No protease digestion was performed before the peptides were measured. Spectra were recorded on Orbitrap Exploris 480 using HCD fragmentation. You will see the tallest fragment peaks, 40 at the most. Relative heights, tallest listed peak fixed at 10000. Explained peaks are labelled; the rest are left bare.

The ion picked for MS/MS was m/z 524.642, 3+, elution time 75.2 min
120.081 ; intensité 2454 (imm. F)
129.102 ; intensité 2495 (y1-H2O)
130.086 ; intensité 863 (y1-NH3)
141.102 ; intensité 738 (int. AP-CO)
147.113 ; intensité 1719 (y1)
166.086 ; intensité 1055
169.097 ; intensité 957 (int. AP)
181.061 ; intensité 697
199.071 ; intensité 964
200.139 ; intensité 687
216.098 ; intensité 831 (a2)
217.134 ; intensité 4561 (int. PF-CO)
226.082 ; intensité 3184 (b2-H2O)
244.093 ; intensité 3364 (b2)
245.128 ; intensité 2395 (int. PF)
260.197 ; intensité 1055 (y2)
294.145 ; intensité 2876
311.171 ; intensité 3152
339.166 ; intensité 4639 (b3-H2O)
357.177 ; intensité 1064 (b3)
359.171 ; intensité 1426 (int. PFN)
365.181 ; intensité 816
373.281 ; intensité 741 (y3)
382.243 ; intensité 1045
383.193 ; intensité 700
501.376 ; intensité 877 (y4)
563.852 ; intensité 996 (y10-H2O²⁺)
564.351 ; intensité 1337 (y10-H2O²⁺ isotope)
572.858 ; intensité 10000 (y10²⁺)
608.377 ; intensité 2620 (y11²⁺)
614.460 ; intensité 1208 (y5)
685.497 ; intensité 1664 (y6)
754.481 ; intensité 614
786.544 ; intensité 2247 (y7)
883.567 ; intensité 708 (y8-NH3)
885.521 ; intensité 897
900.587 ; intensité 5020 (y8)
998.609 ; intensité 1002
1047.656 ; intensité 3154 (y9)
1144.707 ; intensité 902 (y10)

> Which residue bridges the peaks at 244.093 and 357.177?
Measured gap 113.084 versus residue mass 113.084: a match to leucine or isoleucine (L/I).

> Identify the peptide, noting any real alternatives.
ENLAPFNTALKLLK
Match confidence: 99%

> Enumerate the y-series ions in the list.
y1, y2, y3, y4, y5, y6, y7, y8, y9, y10 and y11.